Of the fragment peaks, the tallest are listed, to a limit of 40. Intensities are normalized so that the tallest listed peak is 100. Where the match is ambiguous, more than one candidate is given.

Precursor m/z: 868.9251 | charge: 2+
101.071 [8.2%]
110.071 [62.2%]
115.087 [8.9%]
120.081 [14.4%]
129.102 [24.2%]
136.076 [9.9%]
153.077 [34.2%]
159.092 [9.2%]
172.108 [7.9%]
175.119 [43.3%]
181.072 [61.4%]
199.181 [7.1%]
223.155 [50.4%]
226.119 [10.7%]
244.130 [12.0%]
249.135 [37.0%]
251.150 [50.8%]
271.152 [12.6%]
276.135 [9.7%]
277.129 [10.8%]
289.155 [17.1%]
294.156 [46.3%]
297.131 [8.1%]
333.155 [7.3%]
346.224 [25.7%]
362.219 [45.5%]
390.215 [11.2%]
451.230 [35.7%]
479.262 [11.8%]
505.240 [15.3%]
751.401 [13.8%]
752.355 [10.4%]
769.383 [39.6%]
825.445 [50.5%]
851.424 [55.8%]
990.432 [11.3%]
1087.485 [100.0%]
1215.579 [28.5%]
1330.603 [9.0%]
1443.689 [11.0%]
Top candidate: [+43.0058]-HLLDKPFYNDFER
Confidence: very strong, 99%
Mods: carbamylation on the N-terminus
Molecular formula: C80H113N21O23
Calculated mass: 1735.8318 Da
Mass error: +2.2 ppm
Intensity explained: 46%
Bond coverage: 8 of 12
Protein: Polyunsaturated fatty acid 5-lipoxygenase (ALOX5, P09917)
Taxon: Homo sapiens
Order not shown by the fragments: F7-D10, F11-E12
Identified fragments: imm H (110.07), imm F (120.08), imm Y (136.08), a1 (153.08), y1 (175.12), b1 (181.07), internal DK (244.13), b2 (294.16), y3 (451.23), y7 (990.43), y8 (1087.49), y9 (1215.58), y10 (1330.60), y11 (1443.69)

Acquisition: The material is from Homo sapiens. Recorded for this sample: clinical group: histologically normal; time: adult; material: monocytes; extract: basic reversed-phase peptide fractionation; method: basic reversed-phase fractionation, LTQ Orbitrap Velos; fraction: 12. Proteins were subjected to digestion with trypsin. Fragmentation = HCD.